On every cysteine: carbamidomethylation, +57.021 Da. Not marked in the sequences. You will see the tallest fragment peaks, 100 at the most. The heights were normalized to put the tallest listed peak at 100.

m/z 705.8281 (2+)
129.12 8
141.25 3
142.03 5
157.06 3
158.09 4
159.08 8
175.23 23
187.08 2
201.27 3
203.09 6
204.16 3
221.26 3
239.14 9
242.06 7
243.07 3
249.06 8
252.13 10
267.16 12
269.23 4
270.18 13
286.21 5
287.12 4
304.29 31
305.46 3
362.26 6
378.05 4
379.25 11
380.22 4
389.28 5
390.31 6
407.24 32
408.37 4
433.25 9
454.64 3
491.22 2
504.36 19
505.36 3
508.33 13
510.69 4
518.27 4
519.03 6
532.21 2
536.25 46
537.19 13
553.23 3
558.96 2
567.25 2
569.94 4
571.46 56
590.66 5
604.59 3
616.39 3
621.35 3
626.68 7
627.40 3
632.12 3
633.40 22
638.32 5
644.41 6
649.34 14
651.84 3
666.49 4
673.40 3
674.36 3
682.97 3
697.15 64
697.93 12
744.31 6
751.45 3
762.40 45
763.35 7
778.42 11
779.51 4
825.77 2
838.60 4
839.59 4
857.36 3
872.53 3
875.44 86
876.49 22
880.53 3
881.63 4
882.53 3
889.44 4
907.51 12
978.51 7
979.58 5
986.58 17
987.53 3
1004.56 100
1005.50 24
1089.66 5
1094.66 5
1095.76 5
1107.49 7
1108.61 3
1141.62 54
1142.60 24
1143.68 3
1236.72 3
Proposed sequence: (+27.99)-LQHELEEAEER [about even, 45%]; or (+27.99)-IQHELEEAEER [about even, 45%]
The I/L forms fit the peaks equally well.
Precursor neutral mass: 1409.642 Da
Fragment assignments under the best match: 175.23 is y1+, 304.29 is y2+, 433.25 is y3+, 504.36 is y4+, 633.40 is y5+, 762.40 is y6+, 875.44 is y7+, 1004.56 is y8+, 1141.62 is y9+, 571.46 is y9++, 270.18 is b2+, 407.24 is b3+, 536.25 is b4+, 649.34 is b5+, 778.42 is b6+, 907.51 is b7+, 978.51 is b8+, 1107.49 is b9+, 1236.72 is b10+, 286.21 is y2-H2O+, 616.39 is y5-NH3+, 744.31 is y6-H2O+, 986.58 is y8-H2O+, 252.13 is b2-H2O+, 389.28 is b3-H2O+, 390.31 is b3-NH3+, 518.27 is b4-H2O+, 889.44 is b7-H2O+, 1089.66 is b9-H2O+, 379.25 is a3+, 508.33 is a4+, 697.15 is prec-H2O++, 408.37 is b3+ M+1, 505.36 is y4+ M+1, 537.19 is b4+ M+1, 763.35 is y6+ M+1, 779.51 is b6+ M+1, 876.49 is y7+ M+1, 979.58 is b8+ M+1, 1005.50 is y8+ M+1, 1108.61 is b9+ M+1, 1142.60 is y9+ M+1

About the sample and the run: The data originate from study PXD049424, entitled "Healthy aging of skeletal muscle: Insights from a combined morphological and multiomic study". The sample was prepared from Homo sapiens. Sample conditions: material: skeletal muscle biopsy; clinical group: healthy (no neuromuscular disorder); extract: whole tissue protein lysate, tryptic digest. Proteolytic enzyme: trypsin. Data were collected with HCD fragmentation on Orbitrap Fusion Lumos. Fragment m/z values are accurate only to about 0.5.